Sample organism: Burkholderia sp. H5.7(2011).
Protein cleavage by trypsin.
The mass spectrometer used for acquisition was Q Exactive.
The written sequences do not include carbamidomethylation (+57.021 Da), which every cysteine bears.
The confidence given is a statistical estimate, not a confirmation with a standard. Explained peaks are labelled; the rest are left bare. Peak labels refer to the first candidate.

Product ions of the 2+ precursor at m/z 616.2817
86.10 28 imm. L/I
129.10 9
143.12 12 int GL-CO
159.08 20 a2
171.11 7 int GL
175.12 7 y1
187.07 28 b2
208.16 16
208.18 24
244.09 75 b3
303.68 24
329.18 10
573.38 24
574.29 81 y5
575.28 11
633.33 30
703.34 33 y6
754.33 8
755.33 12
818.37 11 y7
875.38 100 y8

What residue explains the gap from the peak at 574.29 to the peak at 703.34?
The spacing comes out at 129.05. That corresponds to glutamate (E), residue mass 129.04.

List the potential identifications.
DAGLGDEPSTNR (99%)

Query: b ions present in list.
b2 and b3.

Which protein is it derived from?
phospholipase C (WT26_27760, A0A1B4Q0H5, Burkholderia cepacia), residues 394 to 405 (not unique: other genes encoding it, 16).

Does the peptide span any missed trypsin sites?
No.